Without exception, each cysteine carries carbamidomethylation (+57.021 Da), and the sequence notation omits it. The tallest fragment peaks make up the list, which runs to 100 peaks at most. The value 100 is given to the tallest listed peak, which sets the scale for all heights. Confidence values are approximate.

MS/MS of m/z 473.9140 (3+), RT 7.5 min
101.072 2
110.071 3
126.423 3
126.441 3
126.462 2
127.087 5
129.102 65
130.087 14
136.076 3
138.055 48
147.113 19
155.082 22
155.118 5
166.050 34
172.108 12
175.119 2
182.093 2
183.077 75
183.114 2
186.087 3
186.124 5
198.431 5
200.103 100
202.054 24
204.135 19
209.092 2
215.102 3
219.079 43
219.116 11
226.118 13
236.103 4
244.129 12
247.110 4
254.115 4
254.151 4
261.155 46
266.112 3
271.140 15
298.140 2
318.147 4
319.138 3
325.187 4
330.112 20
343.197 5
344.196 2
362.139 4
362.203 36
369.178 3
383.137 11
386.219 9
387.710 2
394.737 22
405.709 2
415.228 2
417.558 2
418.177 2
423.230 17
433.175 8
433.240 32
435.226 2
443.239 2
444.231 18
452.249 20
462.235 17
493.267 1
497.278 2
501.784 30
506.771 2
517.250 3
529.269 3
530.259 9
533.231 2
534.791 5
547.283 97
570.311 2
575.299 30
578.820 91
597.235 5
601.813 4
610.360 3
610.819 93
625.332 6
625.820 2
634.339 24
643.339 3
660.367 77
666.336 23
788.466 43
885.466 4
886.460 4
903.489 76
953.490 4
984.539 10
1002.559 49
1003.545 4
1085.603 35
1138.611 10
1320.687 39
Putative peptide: AQAM[Oxidation]VDKINATGGK
ID confidence: 0.99
Mods: oxidation on M4
Formula: C58H102N18O21S
Theoretical neutral mass: 1418.7188 Da
Explained intensity: 76%
Cleavages seen: 12 of 13
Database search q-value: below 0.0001
From protein: 3-oxoacyl-[acyl-carrier-protein] reductase (SMACR_08576, A0A8S8ZXY4)
Protein's organism: Sordaria macrospora
Observed mass: 1418.720 Da
What each peak is: 200.103: b2, 547.283: y6, 610.819: y12^2, 578.820: y12-CH4SO^2, 660.367: y7, 903.489: y9, 183.077: b2-NH3, 129.102: y1-H2O, 1002.559: y10, 261.155: y3, 219.079: int AM[Oxidation], 788.466: y8, 362.203: y4, 1085.603: y11-CH4SO, 433.240: y5, 501.784: y10^2, 575.299: y11^2, 666.336: y13-NH3^2, 394.737: y8^2, 452.249: y9^2, 204.135: y2, 147.113: y1, 271.140: b3, 130.087: y1-NH3, 172.108: a2, 244.129: y3-NH3, 219.116: int M[Oxidation]V-CO, 984.539: y10-H2O, 386.219: y8-NH3^2, 530.259: y6-NH3, 433.175: int AM[Oxidation]VD, 343.197: int VDK, 186.124: y2-H2O, 318.147: int AM[Oxidation]V, 362.139: int M[Oxidation]VD, 254.115: b3-NH3, 886.460: y9-NH3, 247.110: int M[Oxidation]V, 601.813: y12-H2O^2, 186.087: int NA, 643.339: y7-NH3, 215.102: int VD, 529.269: y6-H2O, 415.228: y5-H2O, 344.196: y4-H2O, 101.072: Q immonium, 418.177: b4, 443.239: y9-H2O^2, 182.093: b2-H2O, 493.267: y10-NH3^2

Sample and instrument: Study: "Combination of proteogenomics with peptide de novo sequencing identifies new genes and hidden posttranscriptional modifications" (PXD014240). Sample species: Sordaria macrospora. The sample: strain: R19027 (wild type); genotype: wild type; genome: PRJNA391581; material: mycelium; time: 7 days; medium: BMM liquid medium; method: trypsin digestion, pH 8. Peptides were generated by digestion with trypsin.